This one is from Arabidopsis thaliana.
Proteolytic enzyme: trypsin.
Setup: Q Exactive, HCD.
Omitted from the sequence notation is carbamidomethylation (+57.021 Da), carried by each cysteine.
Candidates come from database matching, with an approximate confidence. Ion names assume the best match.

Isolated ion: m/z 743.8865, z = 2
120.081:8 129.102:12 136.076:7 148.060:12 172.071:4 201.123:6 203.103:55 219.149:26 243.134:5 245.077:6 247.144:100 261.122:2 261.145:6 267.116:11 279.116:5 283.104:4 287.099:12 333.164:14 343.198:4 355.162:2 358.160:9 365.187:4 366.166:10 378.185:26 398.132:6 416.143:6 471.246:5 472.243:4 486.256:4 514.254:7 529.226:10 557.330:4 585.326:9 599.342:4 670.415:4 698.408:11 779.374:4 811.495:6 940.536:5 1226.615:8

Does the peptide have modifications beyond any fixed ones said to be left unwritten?
No modifications to list.

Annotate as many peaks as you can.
[(148.060, "y1"), (243.134, "y2-H2O"), (261.145, "y2"), (287.099, "int. GND"), (343.198, "b3"), (358.160, "y3-H2O"), (416.143, "int. EGND"), (471.246, "int. DEII"), (472.243, "b4"), (486.256, "int. KDEI"), (529.226, "y5-H2O"), (557.330, "a5"), (585.326, "b5"), (670.415, "a6"), (698.408, "b6"), (811.495, "b7"), (940.536, "b8"), (1226.615, "b11")]

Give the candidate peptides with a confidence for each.
VKDEIILEGNDIE [99%]

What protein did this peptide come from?
Large ribosomal subunit protein uL6x (RPL9D, Q9SZX9), residues 143 to 155 (shared; other genes: 2).